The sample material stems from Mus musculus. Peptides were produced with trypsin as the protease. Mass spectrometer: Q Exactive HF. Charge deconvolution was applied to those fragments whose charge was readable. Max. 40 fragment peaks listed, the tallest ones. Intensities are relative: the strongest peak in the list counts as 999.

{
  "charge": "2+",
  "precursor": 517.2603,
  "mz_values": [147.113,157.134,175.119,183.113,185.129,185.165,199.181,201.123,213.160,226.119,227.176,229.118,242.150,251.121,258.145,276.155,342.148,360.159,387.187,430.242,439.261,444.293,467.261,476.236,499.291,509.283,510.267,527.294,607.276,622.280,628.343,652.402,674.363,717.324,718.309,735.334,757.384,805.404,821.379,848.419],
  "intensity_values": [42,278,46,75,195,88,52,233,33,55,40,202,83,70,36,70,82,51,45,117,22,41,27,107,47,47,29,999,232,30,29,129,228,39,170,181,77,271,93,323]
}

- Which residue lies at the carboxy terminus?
  Arginine, R.

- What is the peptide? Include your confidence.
  EVMFPPGTR (confidence 0.99)

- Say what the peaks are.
  175.119: y1; 201.123: a2; 229.118: b2; 342.148: b3-H2O; 360.159: b3; 430.242: y4; 509.283: y5-H2O; 510.267: y5-NH3; 527.294: y5; 674.363: y6; 805.404: y7

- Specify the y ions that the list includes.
  y1, y4, y5, y6 and y7.

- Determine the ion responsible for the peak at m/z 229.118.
  The ion b2 gives the peak at m/z 229.118; it corresponds to the first 2 residues (EV), charge 1+.